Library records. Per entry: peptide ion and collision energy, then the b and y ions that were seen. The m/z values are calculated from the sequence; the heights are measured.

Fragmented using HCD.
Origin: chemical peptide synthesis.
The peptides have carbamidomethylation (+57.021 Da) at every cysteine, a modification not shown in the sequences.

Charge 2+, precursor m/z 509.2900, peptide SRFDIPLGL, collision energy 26
132.102[225](y1) 189.123[682](y2) 244.140[8](b2) 302.207[27](y3)
310.164[14](b5²⁺) 358.690[500](b6²⁺) 391.209[4](b3) 399.260[442](y4)
415.232[38](b7²⁺) 443.743[132](b8²⁺) 506.236[254](b4) 512.344[9](y5)
619.320[1000](b5) 716.373[25](b6) 829.457[966](b7) 886.478[394](b8)

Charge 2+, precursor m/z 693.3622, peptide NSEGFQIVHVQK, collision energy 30
147.113[256](y1) 202.082[708](b2) 275.171[333](y2) 331.125[312](b3)
374.240[335](y3) 388.146[191](b4) 426.259[20](y7²⁺) 499.793[58](y8²⁺)
511.299[933](y4) 528.303[197](y9²⁺) 535.215[113](b5) 592.825[354](y10²⁺)
610.367[662](y5) 636.341[410](y11²⁺) 663.273[99](b6) 723.451[536](y6)
776.357[111](b7) 851.510[575](y7) 875.426[82](b8) 998.578[353](y8)
1012.485[147](b9) 1055.600[1000](y9) 1111.553[152](b10) 1184.642[355](y10)
1239.612[104](b11) 1271.674[23](y11)

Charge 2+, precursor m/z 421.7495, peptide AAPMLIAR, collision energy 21
143.081[35](b2) 240.134[5](b3) 246.156[6](y2) 302.186[1](y5²⁺)
350.712[1000](y6²⁺) 359.240[23](y3) 371.175[3](b4) 386.231[13](y7²⁺)
472.324[67](y4) 484.259[4](b5) 597.343[1](b6) 603.365[35](y5)
700.417[82](y6) 771.455[1](y7)

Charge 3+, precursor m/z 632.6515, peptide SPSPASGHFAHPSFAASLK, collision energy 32
147.113[219](y1) 185.092[902](b2) 260.197[97](y2) 272.124[355](b3)
347.229[137](y3) 369.177[23](b4) 410.732[290](y8²⁺) 418.266[84](y4)
479.261[60](y9²⁺) 489.303[72](y5) 538.749[50](b11²⁺) 588.314[62](y11²⁺)
636.372[97](y6) 656.844[98](y12²⁺) 685.354[128](y13²⁺) 704.326[22](b14²⁺)
723.404[138](y7) 728.870[388](y14²⁺) 764.389[371](y15²⁺) 775.363[37](b16²⁺)
812.915[1000](y16²⁺) 818.879[38](b17²⁺) 820.456[814](y8) 856.431[460](y17²⁺)
904.958[36](y18²⁺) 939.432[68](b10) 957.515[202](y9) 1028.552[173](y10)
1076.491[48](b11) 1175.621[127](y11) 1456.733[29](y14)

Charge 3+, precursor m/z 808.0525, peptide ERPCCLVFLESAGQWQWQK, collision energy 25
147.113[292](y1) 275.171[221](y2) 286.151[108](b2) 352.136[27](b5²⁺)
408.678[97](b6²⁺) 458.212[236](b7²⁺) 461.251[633](y3) 480.738[66](y7²⁺)
516.257[39](y8²⁺) 531.747[459](b8²⁺) 559.773[81](y9²⁺) 588.289[393](b9²⁺)
589.309[420](y4) 624.294[48](y10²⁺) 652.810[219](b10²⁺) 680.836[48](y11²⁺)
696.326[99](b11²⁺) 703.265[33](b5) 731.844[31](b12²⁺) 754.370[55](y12²⁺)
775.389[454](y5) 816.349[193](b6) 824.385[41](b14²⁺) 903.447[163](y6)
915.418[733](b7) 917.424[303](b15²⁺) 960.469[1000](y7) 981.453[50](b16²⁺)
1031.506[289](y8) 1062.486[441](b8) 1074.493[73](b17²⁺) 1118.538[427](y9)
1175.570[173](b9) 1247.580[263](y10) 1304.613[105](b10) 1360.664[86](y11)
1391.645[40](b11) 1462.682[32](b12) 1507.733[37](y12)

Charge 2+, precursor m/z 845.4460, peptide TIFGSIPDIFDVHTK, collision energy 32
147.113[145](y1) 215.139[417](b2) 248.160[53](y2) 385.219[170](y3)
506.261[81](b5) 536.277[121](y9²⁺) 599.315[64](y5) 746.383[83](y6)
859.467[96](y7) 974.494[54](y8) 1071.547[1000](y9) 1271.663[48](y11)
1328.684[88](y12) 1475.753[68](y13)

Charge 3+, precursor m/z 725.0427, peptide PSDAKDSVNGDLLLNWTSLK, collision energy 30
147.113[183](y1) 185.092[129](b2) 260.197[74](y2) 300.119[93](b3)
347.229[209](y3) 371.156[68](b4) 448.277[222](y4) 543.739[809](b11²⁺)
600.281[364](b12²⁺) 614.278[87](b6) 634.356[261](y5) 656.823[91](b13²⁺)
701.310[74](b7) 748.399[777](y6) 800.378[121](b8) 861.483[1000](y7)
974.567[561](y8) 1038.534[162](y19²⁺) 1086.470[265](b11) 1199.554[144](b12)
1202.678[73](y10) 1259.699[105](y11) 1373.742[70](y12)

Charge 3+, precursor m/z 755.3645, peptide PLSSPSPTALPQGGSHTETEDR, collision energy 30
175.119[218](y1) 211.144[597](b2) 290.146[123](y2) 298.176[318](b3)
385.208[302](b4) 444.196[49](y7²⁺) 482.261[40](b5) 520.236[104](y4)
544.734[53](y10²⁺) 569.293[114](b6) 649.279[88](y5) 657.289[807](y12²⁺)
713.831[98](y13²⁺) 749.350[338](y14²⁺) 838.430[147](b9) 848.400[541](y16²⁺)
887.385[82](y7) 891.916[161](y17²⁺) 940.443[635](y18²⁺) 951.515[158](b10)
983.959[94](y19²⁺) 1027.475[337](y20²⁺) 1031.439[77](y9) 1088.460[187](y10)
1313.572[1000](y12) 1426.656[88](y13)

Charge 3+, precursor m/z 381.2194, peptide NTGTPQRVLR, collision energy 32
175.119[256](y1) 216.098[54](b2) 272.190[41](y4²⁺) 288.203[60](y2)
336.219[78](y5²⁺) 384.746[1000](y6²⁺) 387.271[79](y3) 435.269[260](y7²⁺)
463.780[602](y8²⁺) 484.270[6](b9²⁺) 514.304[187](y9²⁺) 768.484[15](y6)

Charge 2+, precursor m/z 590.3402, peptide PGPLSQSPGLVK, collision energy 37
147.113[871](y1) 155.081[1000](b2) 246.181[159](y2) 252.134[251](b3)
365.218[112](b4) 513.340[528](y5) 600.372[349](y6) 667.341[139](b7)
728.430[143](y7) 815.462[768](y8) 821.415[141](b9) 928.546[245](y9)
934.499[92](b10) 1025.599[106](y10) 1082.620[250](y11)

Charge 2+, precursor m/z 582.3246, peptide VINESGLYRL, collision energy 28
132.102[6](y1) 213.160[196](b2) 288.203[29](y2) 327.203[81](b3)
451.266[54](y3) 456.245[30](b4) 476.248[32](y8²⁺) 516.777[8](b9²⁺)
532.790[12](y9²⁺) 543.277[8](b5) 564.350[29](y4) 621.372[189](y5)
708.404[358](y6) 837.446[185](y7) 951.489[1000](y8) 1064.573[63](y9)